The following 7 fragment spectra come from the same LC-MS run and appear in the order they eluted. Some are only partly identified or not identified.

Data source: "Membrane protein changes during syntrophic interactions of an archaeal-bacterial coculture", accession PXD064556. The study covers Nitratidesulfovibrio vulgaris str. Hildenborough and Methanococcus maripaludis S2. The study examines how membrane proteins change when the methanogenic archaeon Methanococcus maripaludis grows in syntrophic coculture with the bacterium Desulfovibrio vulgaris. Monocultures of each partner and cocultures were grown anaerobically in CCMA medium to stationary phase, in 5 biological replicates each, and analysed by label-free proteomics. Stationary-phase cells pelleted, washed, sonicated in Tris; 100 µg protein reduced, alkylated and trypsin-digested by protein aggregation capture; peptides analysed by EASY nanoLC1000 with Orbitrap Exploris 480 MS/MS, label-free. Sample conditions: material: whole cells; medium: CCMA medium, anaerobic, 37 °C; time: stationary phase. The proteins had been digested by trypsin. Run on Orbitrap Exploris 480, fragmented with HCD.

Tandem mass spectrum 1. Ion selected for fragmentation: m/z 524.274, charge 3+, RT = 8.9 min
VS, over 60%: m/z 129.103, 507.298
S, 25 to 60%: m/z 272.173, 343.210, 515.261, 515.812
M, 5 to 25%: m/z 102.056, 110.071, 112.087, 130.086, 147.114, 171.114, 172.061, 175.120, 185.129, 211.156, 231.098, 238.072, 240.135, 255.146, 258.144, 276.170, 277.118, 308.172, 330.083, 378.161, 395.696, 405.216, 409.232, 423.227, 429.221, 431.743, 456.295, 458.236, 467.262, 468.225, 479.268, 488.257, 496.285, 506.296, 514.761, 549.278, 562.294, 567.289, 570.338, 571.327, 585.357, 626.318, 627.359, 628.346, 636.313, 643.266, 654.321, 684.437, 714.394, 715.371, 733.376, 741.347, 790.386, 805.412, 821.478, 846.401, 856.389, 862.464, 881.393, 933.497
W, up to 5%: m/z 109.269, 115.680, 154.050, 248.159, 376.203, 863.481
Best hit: VAHTSASSNSGNLAPR at M+2
Conf.: 0.95
Formula: C63H105N23O24 | Calculated mass: 1567.7703 Da | Bonds covered: 12 of 15 | Measured neutral mass: 1569.800 Da (M+2 peak)
What each peak is: 110.07 is imm. H, 112.09 is imm. R-NH3, 171.11 is b2, 175.12 is y1, 255.15 is y2-NH3, 272.17 is y2, 308.17 is b3, 343.21 is y3, 456.30 is y4, 458.24 is y9^2+, 549.28 is b6-H2O, 567.29 is b6, 570.34 is y5, 627.36 is y6, 636.31 is b7-H2O, 654.32 is b7, 714.39 is y7, 741.35 is b8

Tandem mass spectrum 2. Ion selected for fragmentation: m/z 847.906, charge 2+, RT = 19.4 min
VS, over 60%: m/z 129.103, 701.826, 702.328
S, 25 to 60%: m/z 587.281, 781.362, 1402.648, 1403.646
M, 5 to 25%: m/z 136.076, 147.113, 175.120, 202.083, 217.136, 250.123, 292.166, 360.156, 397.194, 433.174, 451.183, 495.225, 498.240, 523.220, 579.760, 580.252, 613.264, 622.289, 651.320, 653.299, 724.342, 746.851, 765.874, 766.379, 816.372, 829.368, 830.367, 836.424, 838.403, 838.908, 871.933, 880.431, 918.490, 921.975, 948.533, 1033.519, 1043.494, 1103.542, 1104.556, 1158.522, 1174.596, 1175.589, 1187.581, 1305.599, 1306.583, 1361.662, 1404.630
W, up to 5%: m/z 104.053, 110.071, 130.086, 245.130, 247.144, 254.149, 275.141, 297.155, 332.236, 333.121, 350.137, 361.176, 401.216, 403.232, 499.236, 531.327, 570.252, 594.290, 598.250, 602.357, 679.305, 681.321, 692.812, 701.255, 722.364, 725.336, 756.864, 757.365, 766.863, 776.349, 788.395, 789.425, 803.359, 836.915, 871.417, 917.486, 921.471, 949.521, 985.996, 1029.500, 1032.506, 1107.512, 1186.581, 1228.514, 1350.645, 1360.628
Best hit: YKPFDYVGHPEADR at M+1
Conf.: 0.99
Formula: C78H108N20O23 | Calculated mass: 1692.7896 Da | Bonds covered: 10 of 13 | Measured neutral mass: 1693.797 Da (M+1 peak)
What each peak is: 110.07 is imm. H, 136.08 is imm. Y, 175.12 is y1, 275.14 is b2-NH3, 292.17 is b2, 360.16 is int PFD, 523.22 is int PFDY, 570.25 is y5-NH3, 579.76 is y10^2+, 587.28 is y5, 622.29 is int PFDYV, 651.32 is b5, 653.30 is y11^2+, 701.83 is y12^2+, 702.33 is y12^2+ isotope, 724.34 is y6, 756.86 is y13-H2O^2+, 757.37 is y13-NH3^2+, 765.87 is y13^2+, 766.38 is y13^2+ isotope, 781.36 is y7, 838.40 is precursor-H2O^2+, 838.91 is precursor-H2O^2+ isotope, 880.43 is y8, 1043.49 is y9, 1158.52 is y10, 1186.58 is b10-H2O, 1187.58 is b10-H2O isotope, 1305.60 is y11, 1402.65 is y12, 1403.65 is y12 isotope

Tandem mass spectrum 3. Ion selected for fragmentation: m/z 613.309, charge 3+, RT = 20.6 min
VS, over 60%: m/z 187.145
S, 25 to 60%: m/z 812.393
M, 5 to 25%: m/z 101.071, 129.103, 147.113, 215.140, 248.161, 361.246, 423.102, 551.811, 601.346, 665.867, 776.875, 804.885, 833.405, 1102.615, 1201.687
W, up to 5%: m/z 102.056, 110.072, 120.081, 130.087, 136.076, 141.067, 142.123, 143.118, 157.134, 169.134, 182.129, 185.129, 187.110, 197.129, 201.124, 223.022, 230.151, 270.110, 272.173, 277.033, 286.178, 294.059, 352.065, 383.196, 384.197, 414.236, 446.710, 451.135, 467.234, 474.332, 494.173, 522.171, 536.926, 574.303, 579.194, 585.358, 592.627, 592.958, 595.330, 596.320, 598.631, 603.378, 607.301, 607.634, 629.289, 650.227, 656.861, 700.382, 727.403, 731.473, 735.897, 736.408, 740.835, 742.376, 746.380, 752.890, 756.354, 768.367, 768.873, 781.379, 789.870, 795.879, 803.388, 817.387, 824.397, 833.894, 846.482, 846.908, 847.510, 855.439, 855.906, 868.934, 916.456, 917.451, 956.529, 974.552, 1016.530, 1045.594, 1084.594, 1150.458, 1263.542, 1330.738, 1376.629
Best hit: KTPGVEIEISGGGSGNGIK and a calcium ion in place of two protons (+37.947 Da), position not fixed by the fragments
Conf.: 0.40
Could also be: other, probability 0.60
Measured neutral mass: 1836.905 Da
What each peak is: 102.06 is imm. E, 129.10 is y1-H2O, 130.09 is y1-NH3, 147.11 is y1, 230.15 is b2, 414.24 is y4-NH3, 446.71 is b8^2+, 536.93 is y17^3+, 607.30 is precursor-H2O^3+, 607.63 is precursor-NH3^3+, 746.38 is y9, 756.35 is y16^2+, 789.87 is b17^2+, 795.88 is y17-H2O^2+, 804.89 is y17^2+, 833.41 is y10

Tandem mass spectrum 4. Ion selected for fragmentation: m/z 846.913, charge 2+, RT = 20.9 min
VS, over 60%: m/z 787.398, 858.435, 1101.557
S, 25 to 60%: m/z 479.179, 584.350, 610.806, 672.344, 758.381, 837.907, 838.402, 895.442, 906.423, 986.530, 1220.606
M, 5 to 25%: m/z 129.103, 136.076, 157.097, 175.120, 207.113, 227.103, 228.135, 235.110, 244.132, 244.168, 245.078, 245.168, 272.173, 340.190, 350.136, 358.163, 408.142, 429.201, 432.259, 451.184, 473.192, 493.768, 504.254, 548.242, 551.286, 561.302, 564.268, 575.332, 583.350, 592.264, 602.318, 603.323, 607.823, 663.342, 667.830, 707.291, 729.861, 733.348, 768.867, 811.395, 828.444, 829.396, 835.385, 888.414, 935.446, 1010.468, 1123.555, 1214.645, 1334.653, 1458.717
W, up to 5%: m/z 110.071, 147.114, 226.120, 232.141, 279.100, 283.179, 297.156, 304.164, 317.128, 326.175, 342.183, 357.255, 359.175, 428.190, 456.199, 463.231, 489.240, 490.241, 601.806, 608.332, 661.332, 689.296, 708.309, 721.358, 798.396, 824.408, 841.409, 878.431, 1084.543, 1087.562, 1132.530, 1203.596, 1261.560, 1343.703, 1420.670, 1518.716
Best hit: no confident match
Measured neutral mass: 1691.811 Da

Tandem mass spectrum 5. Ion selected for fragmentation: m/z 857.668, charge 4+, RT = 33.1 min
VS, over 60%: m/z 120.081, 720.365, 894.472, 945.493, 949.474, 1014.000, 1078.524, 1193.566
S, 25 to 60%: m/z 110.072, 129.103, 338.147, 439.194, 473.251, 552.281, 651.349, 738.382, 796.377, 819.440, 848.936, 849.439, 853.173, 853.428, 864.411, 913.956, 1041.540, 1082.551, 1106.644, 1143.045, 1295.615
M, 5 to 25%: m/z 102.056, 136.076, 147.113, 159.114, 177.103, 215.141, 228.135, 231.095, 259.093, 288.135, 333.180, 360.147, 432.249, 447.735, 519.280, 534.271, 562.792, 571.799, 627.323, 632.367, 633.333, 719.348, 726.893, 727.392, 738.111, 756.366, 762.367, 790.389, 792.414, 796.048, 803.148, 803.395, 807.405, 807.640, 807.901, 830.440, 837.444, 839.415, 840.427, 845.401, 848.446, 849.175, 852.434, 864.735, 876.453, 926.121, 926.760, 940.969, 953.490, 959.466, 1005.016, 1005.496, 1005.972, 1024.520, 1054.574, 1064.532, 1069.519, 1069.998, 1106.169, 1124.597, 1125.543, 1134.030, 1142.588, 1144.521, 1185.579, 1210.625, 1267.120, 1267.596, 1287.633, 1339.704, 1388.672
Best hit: AEHTLVSVGFTEEEAENMLEKHPSELSVGEK at M+1
Conf.: 0.99
Formula: C147H232N38O54S | Calculated mass: 3425.6297 Da | Bonds covered: 26 of 30 | Measured neutral mass: 3426.643 Da (M+1 peak)
What each peak is: 102.06 is imm. E, 110.07 is imm. H, 120.08 is imm. F, 129.10 is y1-H2O, 147.11 is y1, 215.14 is int TL, 259.09 is int EE, 333.18 is y3, 338.15 is b3, 432.25 is y4, 439.19 is b4, 447.74 is b9^2+, 473.25 is y9^2+, 519.28 is y5, 534.27 is b5-H2O, 552.28 is b5, 562.79 is b11-H2O^2+, 571.80 is b11^2+, 627.32 is b12-H2O^2+, 632.37 is y6, 633.33 is b6-H2O, 651.35 is b6, 719.35 is y19^3+, 720.37 is b7-H2O, 726.89 is y13^2+, 727.39 is y13^2+ isotope, 738.38 is b7, 756.37 is b14-H2O^2+, 762.37 is y20^3+, 792.41 is y14^2+, 796.05 is y21^3+, 796.38 is y21^3+ isotope, 807.41 is y29^4+, 819.44 is b8-H2O, 830.44 is y8-H2O, 837.44 is b8, 840.43 is y15-H2O^2+, 848.45 is y8, 849.44 is y15^2+, 853.17 is precursor-NH3^4+, 853.43 is precursor-NH3^4+ isotope, 876.45 is b9-H2O, 894.47 is b9, 913.96 is y16^2+, 926.12 is y25^3+, 940.97 is y17-NH3^2+, 945.49 is y9, 949.47 is y17^2+, 1005.50 is y18-NH3^2+, 1014.00 is y18^2+, 1041.54 is b10, 1064.53 is y10-H2O, 1069.52 is y19-H2O^2+, 1070.00 is y19-NH3^2+, 1078.52 is y19^2+, 1082.55 is y10, 1124.60 is b11-H2O, 1134.03 is y20-H2O^2+, 1142.59 is b11, 1143.05 is y20^2+, 1193.57 is y21^2+, 1267.12 is y22^2+, 1295.62 is y23^2+, 1339.70 is y12, 1388.67 is y25^2+

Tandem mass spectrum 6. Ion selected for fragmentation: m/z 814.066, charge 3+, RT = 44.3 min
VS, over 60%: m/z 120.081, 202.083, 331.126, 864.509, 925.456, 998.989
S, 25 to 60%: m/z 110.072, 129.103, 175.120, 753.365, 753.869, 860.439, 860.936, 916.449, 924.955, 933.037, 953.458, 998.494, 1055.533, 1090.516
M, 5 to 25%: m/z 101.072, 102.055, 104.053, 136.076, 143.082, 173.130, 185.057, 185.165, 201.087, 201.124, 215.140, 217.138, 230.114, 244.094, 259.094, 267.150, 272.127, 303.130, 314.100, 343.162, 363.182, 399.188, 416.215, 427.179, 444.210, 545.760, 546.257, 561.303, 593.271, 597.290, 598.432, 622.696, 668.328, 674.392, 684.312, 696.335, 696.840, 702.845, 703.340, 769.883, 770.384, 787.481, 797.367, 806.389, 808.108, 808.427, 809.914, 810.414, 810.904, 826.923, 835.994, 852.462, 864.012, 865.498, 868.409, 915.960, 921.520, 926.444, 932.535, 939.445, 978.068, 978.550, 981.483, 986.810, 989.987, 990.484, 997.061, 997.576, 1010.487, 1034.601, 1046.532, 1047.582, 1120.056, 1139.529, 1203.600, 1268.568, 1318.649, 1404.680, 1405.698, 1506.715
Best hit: SNELFETLTSNIHFNVTEMGR at M+1
Conf.: 0.98
Formula: C105H163N29O36S | Calculated mass: 2438.1536 Da | Bonds covered: 15 of 20 | Measured neutral mass: 2439.176 Da (M+1 peak)
What each peak is: 102.06 is imm. E, 104.05 is imm. M, 110.07 is imm. H, 120.08 is imm. F, 175.12 is y1, 185.06 is b2-NH3, 202.08 is b2, 303.13 is a3, 314.10 is b3-NH3, 331.13 is b3, 363.18 is y3, 416.22 is a4, 427.18 is b4-NH3, 444.21 is b4, 545.76 is y9^2+, 546.26 is y9^2+ isotope, 593.27 is y5, 702.85 is y12^2+, 753.37 is y13^2+, 753.87 is y13^2+ isotope, 806.39 is y7, 809.91 is y14^2+, 810.41 is y14^2+ isotope, 860.44 is y15^2+, 860.94 is y15^2+ isotope, 915.96 is y16-H2O^2+, 916.45 is b8-H2O, 924.96 is y16^2+, 925.46 is y16^2+ isotope, 953.46 is y8, 989.99 is y17-NH3^2+, 990.48 is y17-NH3^2+ isotope, 998.49 is y17^2+, 998.99 is y17^2+ isotope, 1090.52 is y9, 1203.60 is y10, 1404.68 is y12

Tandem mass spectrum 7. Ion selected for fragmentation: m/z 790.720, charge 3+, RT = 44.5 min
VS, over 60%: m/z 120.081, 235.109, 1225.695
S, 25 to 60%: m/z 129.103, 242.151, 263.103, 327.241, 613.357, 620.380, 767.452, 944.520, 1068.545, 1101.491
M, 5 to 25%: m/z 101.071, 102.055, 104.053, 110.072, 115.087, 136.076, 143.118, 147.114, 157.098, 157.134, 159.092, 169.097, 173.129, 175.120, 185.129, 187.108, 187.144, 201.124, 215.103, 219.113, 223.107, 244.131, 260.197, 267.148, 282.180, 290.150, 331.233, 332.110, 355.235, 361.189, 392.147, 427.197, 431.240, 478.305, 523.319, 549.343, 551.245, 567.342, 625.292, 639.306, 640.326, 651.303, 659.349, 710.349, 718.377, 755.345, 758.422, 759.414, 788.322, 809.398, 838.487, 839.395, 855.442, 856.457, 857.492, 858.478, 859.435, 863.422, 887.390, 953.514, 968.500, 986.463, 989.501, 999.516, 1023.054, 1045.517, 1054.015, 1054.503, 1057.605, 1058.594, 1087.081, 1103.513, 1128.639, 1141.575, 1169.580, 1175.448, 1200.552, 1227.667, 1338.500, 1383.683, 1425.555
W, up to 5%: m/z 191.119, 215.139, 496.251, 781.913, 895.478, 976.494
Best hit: DFEASTHVVDVTDDAFAAFALK at M+1
Conf.: 0.99
Formula: C107H157N25O36 | Calculated mass: 2368.1223 Da | Bonds covered: 17 of 21 | Measured neutral mass: 2369.138 Da (M+1 peak)
What each peak is: 102.06 is imm. E, 110.07 is imm. H, 120.08 is imm. F, 129.10 is y1-H2O, 147.11 is y1, 235.11 is a2, 260.20 is y2, 263.10 is b2, 290.15 is int AFA, 331.23 is y3, 332.11 is int TDD, 361.19 is int AFAA, 392.15 is b3, 478.31 is y4, 549.34 is y5, 551.25 is b10^2+, 620.38 is y6, 651.30 is b12^2+, 767.45 is y7, 788.32 is b7, 838.49 is y8, 887.39 is b8, 953.51 is y9, 986.46 is b9, 989.50 is y19^2+, 1045.52 is y20-NH3^2+, 1054.02 is y20^2+, 1068.55 is y10, 1101.49 is b10, 1169.58 is y11, 1200.55 is b11, 1383.68 is y13